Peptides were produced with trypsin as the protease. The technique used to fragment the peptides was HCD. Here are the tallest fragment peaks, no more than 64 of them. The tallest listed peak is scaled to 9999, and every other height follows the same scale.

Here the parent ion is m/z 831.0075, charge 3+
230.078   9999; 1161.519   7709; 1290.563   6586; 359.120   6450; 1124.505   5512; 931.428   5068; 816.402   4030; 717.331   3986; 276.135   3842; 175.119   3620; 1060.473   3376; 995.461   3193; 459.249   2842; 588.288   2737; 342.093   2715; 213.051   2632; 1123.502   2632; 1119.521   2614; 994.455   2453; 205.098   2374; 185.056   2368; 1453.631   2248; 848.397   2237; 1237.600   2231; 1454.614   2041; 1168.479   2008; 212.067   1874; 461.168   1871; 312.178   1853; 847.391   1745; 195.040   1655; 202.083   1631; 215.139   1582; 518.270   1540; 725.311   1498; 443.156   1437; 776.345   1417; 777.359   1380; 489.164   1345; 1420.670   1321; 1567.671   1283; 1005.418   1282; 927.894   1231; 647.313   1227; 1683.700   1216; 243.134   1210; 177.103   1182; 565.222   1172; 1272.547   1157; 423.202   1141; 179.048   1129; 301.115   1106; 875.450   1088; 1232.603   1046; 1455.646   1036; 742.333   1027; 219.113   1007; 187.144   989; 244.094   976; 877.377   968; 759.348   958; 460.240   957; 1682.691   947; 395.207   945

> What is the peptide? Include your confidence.
1) DNEFMTADNYETEDVEEFHR, 0.99

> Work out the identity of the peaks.
175.119 y1+, 312.178 y2+, 459.249 y3+, 588.288 y4+, 717.331 y5+, 816.402 y6+, 931.428 y7+, 1060.473 y8+, 1161.519 y9+, 1290.563 y10+, 1453.631 y11+, 1567.671 y12+, 1682.691 y13+, 877.377 y14++, 927.894 y15++, 230.078 b2+, 359.120 b3+, 1272.547 y10-H2O+, 212.067 b2-H2O+, 213.051 b2-NH3+, 342.093 b3-NH3+, 489.164 b4-NH3+, 202.083 a2+, 244.094 int. NE, 301.115 int. ADN, 1683.700 y13+ 13C

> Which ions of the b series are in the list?
b2 and b3.